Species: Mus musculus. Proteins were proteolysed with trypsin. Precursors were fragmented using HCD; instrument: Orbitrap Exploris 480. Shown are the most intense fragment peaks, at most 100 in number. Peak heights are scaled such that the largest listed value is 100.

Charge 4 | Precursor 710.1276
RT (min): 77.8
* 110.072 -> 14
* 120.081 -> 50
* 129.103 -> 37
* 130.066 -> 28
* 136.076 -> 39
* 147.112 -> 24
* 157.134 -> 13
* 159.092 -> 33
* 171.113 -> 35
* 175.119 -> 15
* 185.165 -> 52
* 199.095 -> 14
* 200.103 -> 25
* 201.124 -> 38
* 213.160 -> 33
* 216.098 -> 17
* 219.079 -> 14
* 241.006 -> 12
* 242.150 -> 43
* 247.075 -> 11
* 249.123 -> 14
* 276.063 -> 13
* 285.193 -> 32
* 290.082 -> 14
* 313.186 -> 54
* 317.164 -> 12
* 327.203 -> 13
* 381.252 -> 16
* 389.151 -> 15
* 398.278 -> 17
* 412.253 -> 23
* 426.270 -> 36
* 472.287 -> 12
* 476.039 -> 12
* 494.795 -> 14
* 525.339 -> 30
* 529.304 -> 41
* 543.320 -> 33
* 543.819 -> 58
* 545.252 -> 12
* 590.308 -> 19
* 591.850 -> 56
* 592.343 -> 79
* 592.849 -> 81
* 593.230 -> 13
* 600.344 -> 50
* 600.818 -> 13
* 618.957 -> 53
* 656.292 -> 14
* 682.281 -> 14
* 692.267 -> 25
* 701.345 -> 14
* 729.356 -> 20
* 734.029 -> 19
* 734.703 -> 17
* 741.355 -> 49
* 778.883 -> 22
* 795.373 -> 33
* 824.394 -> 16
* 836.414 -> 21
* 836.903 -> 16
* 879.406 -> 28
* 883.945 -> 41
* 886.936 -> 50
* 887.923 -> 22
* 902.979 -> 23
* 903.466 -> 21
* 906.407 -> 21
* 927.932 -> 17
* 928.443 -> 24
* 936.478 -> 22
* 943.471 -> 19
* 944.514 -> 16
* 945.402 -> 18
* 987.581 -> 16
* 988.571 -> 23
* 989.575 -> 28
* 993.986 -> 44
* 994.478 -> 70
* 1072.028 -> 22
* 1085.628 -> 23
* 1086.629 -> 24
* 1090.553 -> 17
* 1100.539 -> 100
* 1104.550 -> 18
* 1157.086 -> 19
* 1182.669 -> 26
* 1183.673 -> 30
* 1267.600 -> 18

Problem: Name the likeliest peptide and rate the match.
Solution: IGAALVLGGVDVTGPHLYSIYPHGSTDK (prob. 99%)

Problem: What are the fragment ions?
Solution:
immonium H 110.07
y1-H2O 129.10
immonium Y 136.08
y1 147.11
b2 171.11
int. GAA 200.10
b3 242.15
a4 285.19
b4 313.19
int. VLGG 327.20
a5 398.28
b5 426.27
b6 525.34
y21^3+ 734.03
y7 741.36
y15^2+ 836.41
y16^2+ 886.94
y17^2+ 936.48
y18^2+ 993.99
y20^2+ 1072.03
y21^2+ 1100.54
y10 1104.55
y22^2+ 1157.09
y11 1267.60